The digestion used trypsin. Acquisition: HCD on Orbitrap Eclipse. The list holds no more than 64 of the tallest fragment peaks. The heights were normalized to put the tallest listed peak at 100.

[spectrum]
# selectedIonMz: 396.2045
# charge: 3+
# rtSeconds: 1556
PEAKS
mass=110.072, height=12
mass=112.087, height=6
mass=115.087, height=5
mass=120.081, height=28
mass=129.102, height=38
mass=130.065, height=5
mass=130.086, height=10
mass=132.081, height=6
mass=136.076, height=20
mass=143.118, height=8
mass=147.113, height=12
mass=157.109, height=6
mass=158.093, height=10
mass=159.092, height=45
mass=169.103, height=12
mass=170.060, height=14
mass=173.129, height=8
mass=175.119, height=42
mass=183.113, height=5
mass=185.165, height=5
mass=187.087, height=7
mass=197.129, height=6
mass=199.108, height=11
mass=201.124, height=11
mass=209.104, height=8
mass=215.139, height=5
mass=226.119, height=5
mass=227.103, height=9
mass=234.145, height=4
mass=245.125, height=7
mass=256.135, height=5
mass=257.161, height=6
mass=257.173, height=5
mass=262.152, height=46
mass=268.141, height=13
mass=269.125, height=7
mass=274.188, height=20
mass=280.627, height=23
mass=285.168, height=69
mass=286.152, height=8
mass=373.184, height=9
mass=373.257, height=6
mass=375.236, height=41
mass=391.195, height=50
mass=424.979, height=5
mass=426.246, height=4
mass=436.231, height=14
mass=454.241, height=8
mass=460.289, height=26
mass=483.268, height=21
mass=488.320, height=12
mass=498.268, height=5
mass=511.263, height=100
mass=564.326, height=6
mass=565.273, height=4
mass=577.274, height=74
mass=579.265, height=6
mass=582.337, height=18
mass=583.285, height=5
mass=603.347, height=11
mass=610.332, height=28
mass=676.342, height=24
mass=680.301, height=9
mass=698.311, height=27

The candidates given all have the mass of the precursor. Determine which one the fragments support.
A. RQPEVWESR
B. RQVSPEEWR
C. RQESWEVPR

A, peptide RQPEVWESR. Count the b and y ions that match: 9 for A, 2 for B and 2 for C.

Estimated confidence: firm
Interpreted peaks:
b(4)+ 511.26
y(4)+ 577.27
b(2)+ 285.17
y(3)+ 391.20
y(2)+ 262.15
Imm-W 159.09
y(1)+ 175.12
b(5)+ 610.33
y(5)+ 676.34
y(4)-NH3++ 280.63
a(4)+ 483.27
a(5)+ 582.34
b(2)-NH3+ 268.14
internal PE-CO 199.11
y(1)-NH3+ 158.09
y(3)-H2O+ 373.18
internal PE 227.10
y(2)-NH3+ 245.13
y(1)-H2O+ 157.11
Imm-R-NH3 112.09
b(4)++ 256.14
a(2)+ 257.17
internal QP 226.12